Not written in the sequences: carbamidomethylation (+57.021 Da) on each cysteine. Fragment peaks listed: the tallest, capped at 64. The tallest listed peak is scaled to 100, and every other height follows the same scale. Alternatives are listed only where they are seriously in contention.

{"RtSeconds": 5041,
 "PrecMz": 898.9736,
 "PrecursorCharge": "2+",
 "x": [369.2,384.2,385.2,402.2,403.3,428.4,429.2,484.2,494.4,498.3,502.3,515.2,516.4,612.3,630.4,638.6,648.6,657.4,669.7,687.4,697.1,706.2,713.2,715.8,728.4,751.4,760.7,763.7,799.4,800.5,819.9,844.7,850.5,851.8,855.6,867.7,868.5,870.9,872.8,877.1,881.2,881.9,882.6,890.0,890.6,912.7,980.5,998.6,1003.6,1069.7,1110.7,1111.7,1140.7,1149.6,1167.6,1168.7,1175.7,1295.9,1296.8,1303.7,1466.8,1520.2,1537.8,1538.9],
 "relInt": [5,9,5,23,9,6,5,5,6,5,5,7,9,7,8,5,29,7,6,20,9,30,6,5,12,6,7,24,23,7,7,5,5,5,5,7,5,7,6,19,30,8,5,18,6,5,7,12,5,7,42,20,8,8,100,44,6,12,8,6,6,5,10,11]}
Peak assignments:
1167.6	y11
1168.7	y11 M+1
1110.7	y10
706.2	y13++
648.6	y12++
763.7	y14++
799.4	y7
687.4	b7
1111.7	y10 M+1
890.0	precursor-H2O++
728.4	y6
998.6	b10
1295.9	y12
1538.9	b15 M+1
1537.8	b15
697.1	y13-H2O++
1140.7	b12
1296.8	y12 M+1
1149.6	y11-H2O
630.4	b6
1069.7	b11
657.4	y5
980.5	b10-H2O
612.3	b6-H2O
800.5	y7 M+1
1303.7	b13
1466.8	b14
494.4	y4
369.2	b4-H2O
502.3	b5
484.2	b5-H2O
912.7	y8
Assignment: GTLDDKGPTIAAYYAIK
Probability: 99%
Mods: none
Chemical formula: C82H129N19O26
Calculated monoisotopic mass: 1795.9356 Da
Explained intensity: 68%
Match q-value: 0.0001
Protein: Putative dipeptidase SAV1751 (SAV1751, Q7A2R1)

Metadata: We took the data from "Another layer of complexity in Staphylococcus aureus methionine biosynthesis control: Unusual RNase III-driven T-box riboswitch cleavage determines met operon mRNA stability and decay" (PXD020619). The origin of the sample is Staphylococcus aureus subsp. aureus str. Newman. The protease here was trypsin. Method used for fragmentation: CID. Fragment masses are of low resolution, good to about 0.5 m/z.